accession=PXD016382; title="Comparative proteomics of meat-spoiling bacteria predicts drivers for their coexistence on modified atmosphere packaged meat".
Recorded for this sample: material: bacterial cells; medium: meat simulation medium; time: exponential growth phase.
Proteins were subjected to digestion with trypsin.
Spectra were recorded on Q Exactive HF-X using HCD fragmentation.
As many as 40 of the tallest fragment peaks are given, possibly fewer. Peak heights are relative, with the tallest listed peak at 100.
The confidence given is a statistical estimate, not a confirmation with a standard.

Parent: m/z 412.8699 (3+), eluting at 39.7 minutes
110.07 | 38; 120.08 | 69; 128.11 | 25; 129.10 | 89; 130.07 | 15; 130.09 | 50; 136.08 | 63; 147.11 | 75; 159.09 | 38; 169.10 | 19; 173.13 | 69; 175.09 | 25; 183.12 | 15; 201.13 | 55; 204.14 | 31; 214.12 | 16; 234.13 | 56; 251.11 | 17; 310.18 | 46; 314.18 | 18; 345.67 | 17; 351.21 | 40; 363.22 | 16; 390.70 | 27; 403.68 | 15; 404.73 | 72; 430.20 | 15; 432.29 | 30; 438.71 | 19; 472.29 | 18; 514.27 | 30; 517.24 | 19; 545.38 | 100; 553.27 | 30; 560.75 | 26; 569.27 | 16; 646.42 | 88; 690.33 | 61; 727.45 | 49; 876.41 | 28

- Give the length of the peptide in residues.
  The peptide is 9 residues long.

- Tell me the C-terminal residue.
  The residue is lysine (K).

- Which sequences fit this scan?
  1) VNFWHNEYK (0.99)

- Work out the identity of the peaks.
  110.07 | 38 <imm. H>; 120.08 | 69 <imm. F>; 128.11 | 25 <none>; 129.10 | 89 <y1-H2O>; 130.07 | 15 <none>; 130.09 | 50 <y1-NH3>; 136.08 | 63 <imm. Y>; 147.11 | 75 <y1>; 159.09 | 38 <imm. W>; 169.10 | 19 <none>; 173.13 | 69 <none>; 175.09 | 25 <none>; 183.12 | 15 <none>; 201.13 | 55 <none>; 204.14 | 31 <none>; 214.12 | 16 <b2>; 234.13 | 56 <none>; 251.11 | 17 <none>; 310.18 | 46 <y2>; 314.18 | 18 <none>; 345.67 | 17 <y5++>; 351.21 | 40 <none>; 363.22 | 16 <none>; 390.70 | 27 <none>; 403.68 | 15 <none>; 404.73 | 72 <none>; 430.20 | 15 <y6-NH3++>; 432.29 | 30 <none>; 438.71 | 19 <y6++>; 472.29 | 18 <none>; 514.27 | 30 <none>; 517.24 | 19 <none>; 545.38 | 100 <none>; 553.27 | 30 <y4>; 560.75 | 26 <y8-NH3++>; 569.27 | 16 <y8++>; 646.42 | 88 <none>; 690.33 | 61 <y5>; 727.45 | 49 <none>; 876.41 | 28 <y6>

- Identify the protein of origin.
  Bifunctional glycosyltransferase family 2 protein/CDP-glycerol:glycerophosphate glycerophosphotransferase (KIJ07_03210, A0ABS7V2Z5, Leuconostoc gelidum), residues 814 to 822 (not unique: other genes encoding it, 1).

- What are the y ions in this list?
  y1, y2, y4, y5, y6 and y8.

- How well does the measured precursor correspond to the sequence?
  The m/z should be 412.8647 in theory, so the error is +12.5 ppm.